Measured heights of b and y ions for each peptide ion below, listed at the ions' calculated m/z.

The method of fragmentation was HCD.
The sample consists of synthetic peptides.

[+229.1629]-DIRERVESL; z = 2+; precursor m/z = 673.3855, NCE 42
132.102 9 y1
219.134 13 y2
345.197 41 b1
372.216 2 b4^2
444.749 65 y7^2
450.267 11 b5^2
458.281 8 b2
499.801 2 b6^2
501.291 100 y8^2
564.322 19 b7^2
603.346 13 y5
607.838 18 b8^2
614.382 4 b3
732.389 8 y6
743.425 6 b4
888.490 5 y7
1001.574 13 y8

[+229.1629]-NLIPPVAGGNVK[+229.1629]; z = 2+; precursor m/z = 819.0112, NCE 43
344.213 100 b1
376.276 23 y1
457.297 99 b2
475.344 9 y2
485.798 2 y8^2
534.324 5 y9^2
570.381 29 b3
589.387 4 y3
646.409 5 y4
703.430 12 y5
774.467 17 y6
873.536 4 y7
970.588 11 y8
1067.641 21 y9

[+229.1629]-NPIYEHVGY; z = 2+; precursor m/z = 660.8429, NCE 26
182.081 2 y1
239.103 1 y2
338.171 3 y3
344.213 4 b1
475.230 5 y4
492.261 100 b6^2
541.795 53 b7^2
554.350 6 b3
570.306 28 b8^2
604.273 2 y5
717.413 8 b4
767.336 1 y6
846.456 43 b5
977.473 3 y8
983.515 10 b6